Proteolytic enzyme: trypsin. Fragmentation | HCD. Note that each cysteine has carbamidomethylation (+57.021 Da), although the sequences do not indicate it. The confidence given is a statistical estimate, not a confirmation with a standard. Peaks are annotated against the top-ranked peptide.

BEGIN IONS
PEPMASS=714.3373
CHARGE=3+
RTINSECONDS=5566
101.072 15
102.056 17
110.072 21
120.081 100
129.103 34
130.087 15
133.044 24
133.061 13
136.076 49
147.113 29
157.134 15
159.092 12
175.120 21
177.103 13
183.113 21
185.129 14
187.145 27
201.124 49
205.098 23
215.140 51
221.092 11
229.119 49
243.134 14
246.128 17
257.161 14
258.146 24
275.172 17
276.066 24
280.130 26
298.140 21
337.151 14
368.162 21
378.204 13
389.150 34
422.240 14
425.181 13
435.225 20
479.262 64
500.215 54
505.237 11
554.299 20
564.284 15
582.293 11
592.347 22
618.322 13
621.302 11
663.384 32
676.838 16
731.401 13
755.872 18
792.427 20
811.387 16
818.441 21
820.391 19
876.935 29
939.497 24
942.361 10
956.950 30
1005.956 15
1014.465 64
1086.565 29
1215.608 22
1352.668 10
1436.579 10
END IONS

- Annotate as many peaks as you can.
  101.07 is Imm-Q | 102.06 is Imm-E | 110.07 is Imm-H | 120.08 is Imm-F | 129.10 is y(1)-H2O | 130.09 is y(1)-NH3 | 133.04 is Imm-C(cam) | 147.11 is y(1) | 157.13 is internal-AI-CO | 177.10 is internal-GF-CO | 185.13 is internal-AI | 201.12 is a(2) | 205.10 is internal-GF | 215.14 is internal-LE-CO | 229.12 is b(2) | 243.13 is internal-LE | 257.16 is y(2)-H2O | 258.15 is y(2)-NH3 | 275.17 is y(2) | 276.07 is internal-N[+0.9840]C | 389.15 is b(3) | 422.24 is y(3) | 425.18 is internal-EGTH | 479.26 is y(4) | 592.35 is y(5) | 663.38 is y(6) | 676.84 is y(11)(2+) | 755.87 is y(13)(2+) | 792.43 is y(7) | 811.39 is y(14)-H2O(2+) | 820.39 is y(14)(2+) | 876.94 is y(15)(2+) | 939.50 is y(8) | 956.95 is y(16)(2+) | 1005.96 is y(17)-NH3(2+) | 1014.47 is y(17)(2+) | 1086.57 is y(9) | 1215.61 is y(10) | 1352.67 is y(11)

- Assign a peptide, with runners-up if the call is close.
  IN[+0.9840]CLEGTHEFFEAIGFQK
Conf.: 0.99

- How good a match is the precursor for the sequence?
  Theory gives m/z 714.3385; the error is then -1.6 ppm.

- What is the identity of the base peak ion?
  The peak at m/z 120.081 comes from Imm-F, that is, the immonium ion of phenylalanine.